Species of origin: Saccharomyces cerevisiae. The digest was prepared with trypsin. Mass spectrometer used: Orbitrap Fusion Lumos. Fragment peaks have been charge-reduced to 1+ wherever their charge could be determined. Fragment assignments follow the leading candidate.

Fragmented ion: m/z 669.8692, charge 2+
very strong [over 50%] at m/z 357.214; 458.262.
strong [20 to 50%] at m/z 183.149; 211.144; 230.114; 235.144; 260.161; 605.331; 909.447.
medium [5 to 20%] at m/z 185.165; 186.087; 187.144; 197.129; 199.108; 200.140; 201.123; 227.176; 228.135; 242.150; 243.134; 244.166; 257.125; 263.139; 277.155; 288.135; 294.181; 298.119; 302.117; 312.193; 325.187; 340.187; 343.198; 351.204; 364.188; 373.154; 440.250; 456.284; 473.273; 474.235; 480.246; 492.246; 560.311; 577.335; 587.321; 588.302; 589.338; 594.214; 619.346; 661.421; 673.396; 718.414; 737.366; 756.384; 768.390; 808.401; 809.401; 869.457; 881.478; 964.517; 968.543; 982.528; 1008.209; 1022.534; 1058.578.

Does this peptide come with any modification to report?
Negative.

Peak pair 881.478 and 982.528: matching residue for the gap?
The separation is 101.050, consistent with threonine (T) at residue mass 101.048.

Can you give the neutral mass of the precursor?
Neutral mass = 2 × (m/z − 1.00728) = 1337.724 Da.

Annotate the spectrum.
- 357.21: y3
- 458.26: y4
- 183.15: internal PL-CO
- 260.16: y2
- 211.14: internal PL
- 235.14: a2
- 605.33: b5
- 230.11: internal TQ
- 263.14: b2
- 343.20: internal TQI
- 199.11: internal TP
- 492.25: b4
- 718.41: b6
- 242.15: y2-H2O
- 881.48: b7
- 982.53: b8
- 474.24: b4-H2O
- 364.19: b3
- 456.28: internal TQIL
- 440.25: y4-H2O
- 277.16: internal LY
- 294.18: internal TPL-H2O
- 964.52: b8-H2O
- 201.12: internal VT
- 340.19: y3-NH3
- 588.30: b5-NH3
- 312.19: internal TPL
- 325.19: internal TQI-H2O
- 577.34: a5
- 587.32: b5-H2O
- 227.18: internal IL
- 243.13: y2-NH3

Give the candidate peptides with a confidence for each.
YVTQILYTPLQ (99%)

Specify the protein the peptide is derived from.
SNF1 protein kinase subunit beta-3 (GAL83, Q04739), residues 407 to 417.

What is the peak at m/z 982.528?
For m/z 982.528, the assignment is b8: the first 8 residues (YVTQILYT), charge 1+.

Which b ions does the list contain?
b2, b3, b4, b5, b6, b7 and b8.